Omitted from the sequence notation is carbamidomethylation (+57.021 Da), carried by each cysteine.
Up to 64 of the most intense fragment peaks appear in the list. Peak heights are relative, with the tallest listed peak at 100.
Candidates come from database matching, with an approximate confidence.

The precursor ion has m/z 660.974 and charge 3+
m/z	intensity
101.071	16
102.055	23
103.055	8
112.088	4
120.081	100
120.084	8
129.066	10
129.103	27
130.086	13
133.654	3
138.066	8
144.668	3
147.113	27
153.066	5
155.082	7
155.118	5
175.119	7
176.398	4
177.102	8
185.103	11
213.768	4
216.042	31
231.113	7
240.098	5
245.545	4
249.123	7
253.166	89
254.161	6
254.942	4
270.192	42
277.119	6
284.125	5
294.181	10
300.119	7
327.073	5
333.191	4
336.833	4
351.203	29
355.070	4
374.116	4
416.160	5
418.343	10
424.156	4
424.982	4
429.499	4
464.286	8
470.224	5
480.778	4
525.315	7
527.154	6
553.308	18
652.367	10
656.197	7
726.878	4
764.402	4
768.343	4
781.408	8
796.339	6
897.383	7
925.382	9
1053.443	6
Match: IRPGEY[+79.9663]EQFESTIGFK 0.99
Elemental formula: C87H130N21O30P; Calculated mass: 1979.9030 Da; Matched intensity: 77%; Bond coverage: 11 of 15; Residues the ladder does not order: I1-R2, P3-E5, S11-T12
Peak annotations:
101.071 → imm(Q)
102.055 → imm(E)
112.088 → imm(R-NH3)
120.081 → imm(F)
129.103 → y1-H2O
130.086 → y1-NH3
147.113 → y1
155.082 → PG internal
175.119 → b3-H2O++
216.042 → imm(Y(ph))
249.123 → FE-CO internal
253.166 → b2-NH3
254.161 → RP internal
270.192 → b2
277.119 → FE internal
284.125 → PGE internal
294.181 → y2
333.191 → y3-H2O
351.203 → y3
464.286 → y4
525.315 → a5
527.154 → PGEY[+79.9663] internal
553.308 → b5
652.367 → y6
656.197 → PGEY[+79.9663]E internal
768.343 → a6
781.408 → y7
796.339 → b6
897.383 → a7
925.382 → b7
1053.443 → b8

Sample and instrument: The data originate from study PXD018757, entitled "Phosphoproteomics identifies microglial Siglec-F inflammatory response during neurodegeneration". The sample under study is from Mus musculus. Proteins were digested with trypsin. Fragmented by HCD.